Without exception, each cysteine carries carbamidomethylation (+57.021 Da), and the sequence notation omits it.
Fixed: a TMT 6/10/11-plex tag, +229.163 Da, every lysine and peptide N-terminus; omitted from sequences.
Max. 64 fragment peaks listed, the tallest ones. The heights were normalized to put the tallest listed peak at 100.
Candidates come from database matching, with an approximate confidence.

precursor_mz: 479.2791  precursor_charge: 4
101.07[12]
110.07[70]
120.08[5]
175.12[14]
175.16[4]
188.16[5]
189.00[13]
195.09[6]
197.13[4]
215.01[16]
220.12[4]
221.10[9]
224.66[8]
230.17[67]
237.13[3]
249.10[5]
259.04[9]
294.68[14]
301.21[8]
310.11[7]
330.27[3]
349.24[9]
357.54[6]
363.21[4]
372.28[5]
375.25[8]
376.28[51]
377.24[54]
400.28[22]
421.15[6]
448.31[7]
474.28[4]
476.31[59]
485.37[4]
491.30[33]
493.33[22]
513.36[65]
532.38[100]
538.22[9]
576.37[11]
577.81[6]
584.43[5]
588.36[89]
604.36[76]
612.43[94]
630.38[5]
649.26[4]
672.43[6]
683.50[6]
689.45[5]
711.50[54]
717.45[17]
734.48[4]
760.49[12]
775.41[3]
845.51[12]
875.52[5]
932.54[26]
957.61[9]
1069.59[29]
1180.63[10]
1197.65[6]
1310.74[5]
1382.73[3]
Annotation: [(175.12, "y1 +R"), (532.38, "y2 +K"), (760.49, "y4 +ID"), (875.52, "y5 +D"), (932.54, "y6 +G"), (1069.59, "y7 +H"), (1197.65, "y8 +Q"), (1310.74, "y9 +L"), (377.24, "b1 +F"), (476.31, "b2 +V"), (604.36, "b3 +Q"), (717.45, "b4 +L"), (845.51, "b5 +Q"), (577.81, "b8++ +HGD"), (1382.73, "b10 +ID"), (630.38, "y3-NH3"), (1180.63, "y8-NH3"), (349.24, "a1"), (448.31, "a2"), (576.37, "a3"), (689.45, "a4"), (195.09, "internal-HG"), (310.11, "internal-HGD"), (101.07, "immonium Q"), (110.07, "immonium H"), (120.08, "immonium F"), (230.17, "whole tag")]
Potential peptides:
  FVQLQHGDIDKR (prob. 99%)
Elemental formula: C80[13C]8H142N22[15N]2O23; Calculated monoisotopic mass: 1913.0889 Da; Precursor mass error: -0.8 ppm; Protein match: Cytoplasmic polyadenylation element-binding protein 2 (Cpeb2, Q812E0); Organism: Mus musculus

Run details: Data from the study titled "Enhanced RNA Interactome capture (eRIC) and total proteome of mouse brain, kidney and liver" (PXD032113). Taxonomy: Mus musculus. Conditions of this sample: strain: C57BL/6J; genotype: wild type. Cleaved with trypsin. Measurements were performed with Orbitrap Fusion Lumos as the instrument.